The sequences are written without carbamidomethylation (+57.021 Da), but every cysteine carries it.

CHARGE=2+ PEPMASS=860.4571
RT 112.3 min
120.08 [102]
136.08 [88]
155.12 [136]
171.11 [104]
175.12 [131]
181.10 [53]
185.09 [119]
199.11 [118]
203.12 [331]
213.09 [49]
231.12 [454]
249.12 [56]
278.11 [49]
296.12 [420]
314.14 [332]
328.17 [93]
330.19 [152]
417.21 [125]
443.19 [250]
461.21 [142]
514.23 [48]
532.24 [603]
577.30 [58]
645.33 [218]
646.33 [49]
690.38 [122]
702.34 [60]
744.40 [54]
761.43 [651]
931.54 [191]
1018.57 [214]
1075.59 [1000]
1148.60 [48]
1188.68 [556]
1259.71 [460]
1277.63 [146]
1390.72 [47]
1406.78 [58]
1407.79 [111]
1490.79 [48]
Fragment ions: y11 at 1075.59, y7 at 761.43, b5 at 532.24, y12 at 1188.68, y13 at 1259.71, b3-H2O at 296.12, b3 at 314.14, b4-H2O at 443.19, b6 at 645.33, y10 at 1018.57, y9 at 931.54, b4 at 461.21, y1 at 175.12, internal PTFA at 417.21, a2 at 185.09, internal PT at 199.11, internal LG at 171.11, imm F at 120.08, b7 at 702.34, y14 at 1406.78, internal TF at 249.12, y7-NH3 at 744.40, internal PT-H2O at 181.10, b2 at 213.09, y15-NH3 at 1490.79, b5-H2O at 514.23
Match: DPTFALGSAVPFALSAR (confidence 99%)
Theoretical neutral mass: 1718.8992 Da; Precursor error: +0.3 ppm; Species: Paracoccus denitrificans; Neutral mass: 1718.900 Da; Stretches of unproven order: D1-P2, A9-V10, P11-A16

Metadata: The biological source of the sample is Paracoccus denitrificans PD1222. Experimental condition: strain: PD1222; material: cells; time: mid-exponential phase; extract: SDS lysate, tryptic peptides (SP3). For digestion, trypsin was used. Instrument | Q Exactive.